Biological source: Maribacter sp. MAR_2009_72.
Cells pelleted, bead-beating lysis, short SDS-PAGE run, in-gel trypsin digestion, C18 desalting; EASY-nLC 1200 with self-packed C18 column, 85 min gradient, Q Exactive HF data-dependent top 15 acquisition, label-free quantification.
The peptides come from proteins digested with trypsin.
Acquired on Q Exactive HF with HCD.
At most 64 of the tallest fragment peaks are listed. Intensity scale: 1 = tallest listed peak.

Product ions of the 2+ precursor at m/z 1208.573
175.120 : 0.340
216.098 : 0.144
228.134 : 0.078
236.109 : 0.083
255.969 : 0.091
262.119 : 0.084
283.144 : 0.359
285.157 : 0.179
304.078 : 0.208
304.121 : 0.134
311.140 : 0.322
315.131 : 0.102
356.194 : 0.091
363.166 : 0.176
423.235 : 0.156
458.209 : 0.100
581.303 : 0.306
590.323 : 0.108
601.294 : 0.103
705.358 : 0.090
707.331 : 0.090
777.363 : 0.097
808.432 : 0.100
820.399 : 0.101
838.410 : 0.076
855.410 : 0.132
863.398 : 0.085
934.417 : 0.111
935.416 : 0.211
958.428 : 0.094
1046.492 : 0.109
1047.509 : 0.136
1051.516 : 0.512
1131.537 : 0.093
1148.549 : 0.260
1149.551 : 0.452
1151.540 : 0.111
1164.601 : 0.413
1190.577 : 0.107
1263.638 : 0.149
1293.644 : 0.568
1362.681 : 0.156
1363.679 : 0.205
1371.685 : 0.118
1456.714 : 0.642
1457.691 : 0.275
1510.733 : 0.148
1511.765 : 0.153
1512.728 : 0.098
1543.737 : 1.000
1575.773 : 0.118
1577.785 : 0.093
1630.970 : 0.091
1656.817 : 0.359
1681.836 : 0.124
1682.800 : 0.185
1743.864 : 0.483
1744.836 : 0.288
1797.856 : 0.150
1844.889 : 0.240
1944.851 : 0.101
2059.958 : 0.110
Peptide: FYFNTSLSYEINENLGTTFR
Posterior probability: 99%
Modified residues: none
Formula: C111H158N26O35
Matched intensity: 55%
Bonds covered: 14 of 19
Precursor neutral mass: 2415.131 Da
Stretches of unproven order: F1-Y2, N12-E13, N14-L15, G16-T17, T18-F19
Assignments: y1 at 175.120 | int(NT) at 216.098 | int(IN) at 228.134 | int(FN) at 262.119 | a2 at 283.144 | int(NLG) at 285.157 | b2 at 311.140 | int(FNT) at 363.166 | y3 at 423.235 | b3 at 458.209 | y5 at 581.303 | y7 at 808.432 | y14-NH3++ at 820.399 | b7-H2O at 855.410 | y9 at 1051.516 | y10 at 1164.601 | y11 at 1293.644 | y12 at 1456.714 | y13 at 1543.737 | y14 at 1656.817 | y15 at 1743.864 | y16 at 1844.889